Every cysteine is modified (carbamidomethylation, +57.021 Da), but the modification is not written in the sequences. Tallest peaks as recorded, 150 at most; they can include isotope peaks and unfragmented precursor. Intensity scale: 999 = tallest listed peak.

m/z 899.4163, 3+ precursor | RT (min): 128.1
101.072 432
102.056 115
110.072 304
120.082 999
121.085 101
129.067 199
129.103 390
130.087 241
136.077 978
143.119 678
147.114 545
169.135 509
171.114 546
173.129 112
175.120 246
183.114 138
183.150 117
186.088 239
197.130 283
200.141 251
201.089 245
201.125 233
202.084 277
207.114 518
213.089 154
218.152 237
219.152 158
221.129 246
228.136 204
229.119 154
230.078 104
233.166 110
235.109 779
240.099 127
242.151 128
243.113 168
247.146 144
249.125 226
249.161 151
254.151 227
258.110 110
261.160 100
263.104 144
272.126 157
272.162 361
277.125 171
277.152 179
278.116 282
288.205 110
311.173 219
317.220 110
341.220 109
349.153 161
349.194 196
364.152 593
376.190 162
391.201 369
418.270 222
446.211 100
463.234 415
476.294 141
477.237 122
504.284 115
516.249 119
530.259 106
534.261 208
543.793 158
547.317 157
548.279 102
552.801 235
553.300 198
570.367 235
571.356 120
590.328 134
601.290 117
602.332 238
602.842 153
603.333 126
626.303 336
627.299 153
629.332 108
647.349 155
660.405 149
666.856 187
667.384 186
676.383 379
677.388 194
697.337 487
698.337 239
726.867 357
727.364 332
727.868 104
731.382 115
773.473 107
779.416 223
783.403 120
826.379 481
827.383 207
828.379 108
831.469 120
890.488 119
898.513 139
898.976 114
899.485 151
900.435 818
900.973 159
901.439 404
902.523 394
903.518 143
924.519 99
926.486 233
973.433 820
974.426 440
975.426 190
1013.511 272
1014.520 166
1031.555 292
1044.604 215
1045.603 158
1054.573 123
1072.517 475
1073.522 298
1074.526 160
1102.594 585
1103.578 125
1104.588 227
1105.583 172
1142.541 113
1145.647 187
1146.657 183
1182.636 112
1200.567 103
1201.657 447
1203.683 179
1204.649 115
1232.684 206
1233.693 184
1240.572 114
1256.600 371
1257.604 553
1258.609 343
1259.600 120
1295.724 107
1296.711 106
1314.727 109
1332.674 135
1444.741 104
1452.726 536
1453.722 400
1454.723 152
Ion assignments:
  147.114 y1 +K
  218.152 y2 +A
  349.194 y3 +M
  463.234 y4 +N
  626.303 y5 +Y
  697.337 y6 +A
  826.379 y7 +E
  1072.517 y9 +VF
  1200.567 y10 +Q
  1257.604 y11 +G
  171.114 b2 +AV
  272.162 b3 +T
  534.261 b5 +FD
  647.349 b6 +L
  129.103 y1-H2O
  130.087 y1-NH3
  200.141 y2-H2O
  201.125 y2-NH3
  446.211 y4-NH3
  1240.572 y11-NH3
  254.151 b3-H2O
  516.249 b5-H2O
  629.332 b6-H2O
  143.119 a2
  230.078 internal GDG
  349.153 internal AYN
  364.152 internal TFD
  376.190 internal FDL
  477.237 internal TFDL
  101.072 imm Q
  102.056 imm E
  120.082 imm F
  136.077 imm Y
  121.085 imm F 13C
  698.337 y6 13C
  827.383 y7 13C
  828.379 y7 13C2
  1073.522 y9 13C
  1074.526 y9 13C2
  1258.609 y11 13C
Likeliest peptide: AVTFDLYGDGASNQGQVFEAYNMAK [0.99]
Modified residues: none; Chemical formula: C119H174N30O40S; Mass error: +1.7 ppm; Cleavages seen: 14 of 24; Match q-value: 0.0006; From protein: Pyruvate dehydrogenase E1 component subunit alpha (PDA1, Q5A0Z9); Protein positions: 188-212; Residues the ladder does not order: A1-V2, F4-D5, Y7-Q14, V17-F18

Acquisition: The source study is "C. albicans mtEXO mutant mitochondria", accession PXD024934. Material from Candida albicans was analysed. The sample: material: isolated mitochondria; extract: FASP trypsin digest. Protein digestion was performed with trypsin. Mass spectrometer LTQ Orbitrap Elite, fragmentation HCD.